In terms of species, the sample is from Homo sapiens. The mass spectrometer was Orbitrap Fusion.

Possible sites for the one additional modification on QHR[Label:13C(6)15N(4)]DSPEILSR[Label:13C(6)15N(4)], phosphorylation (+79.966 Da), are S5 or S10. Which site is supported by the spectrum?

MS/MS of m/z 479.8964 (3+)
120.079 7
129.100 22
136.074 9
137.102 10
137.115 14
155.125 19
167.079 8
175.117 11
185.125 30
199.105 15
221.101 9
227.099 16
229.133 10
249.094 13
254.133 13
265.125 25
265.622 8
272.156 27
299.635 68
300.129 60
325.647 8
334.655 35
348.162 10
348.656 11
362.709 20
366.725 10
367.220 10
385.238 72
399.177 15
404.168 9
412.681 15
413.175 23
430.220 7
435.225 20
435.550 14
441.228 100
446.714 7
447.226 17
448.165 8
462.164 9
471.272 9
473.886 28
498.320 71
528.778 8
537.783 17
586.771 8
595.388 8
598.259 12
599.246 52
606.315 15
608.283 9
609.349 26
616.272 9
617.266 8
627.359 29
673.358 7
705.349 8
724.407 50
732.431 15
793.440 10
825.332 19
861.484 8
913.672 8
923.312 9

Modification at S5 explains y(3) at 385.238, y(4) at 498.320 and y(6) at 724.407; modification at S10 does not. The peptide is QHR[Label:13C(6)15N(4)]DS[Phospho]PEILSR[Label:13C(6)15N(4)]; the site is S5.

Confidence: confident
Matched peaks:
- y(1), 185.125
- y(2), 272.156
- y(3), 385.238
- y(4), 498.320
- y(5), 627.359
- y(6), 724.407
- y(6)^2, 362.709
- y(9)^2, 586.771
- y(5)-H2O, 609.349
- y(7)-H3PO4, 793.440
- y(9)-H3PO4^2, 537.783
- y(10)-H3PO4^2, 606.315
- b(2)-NH3, 249.094
- b(4)-H2O^2, 265.125
- b(5)-H3PO4, 616.272
- b(7)-NH3, 923.312
- b(7)-NH3^2, 462.164
- parent-H3PO4^3, 447.226
- parent-H2O^3, 473.886
- b(4)-H2O^2 13C, 265.622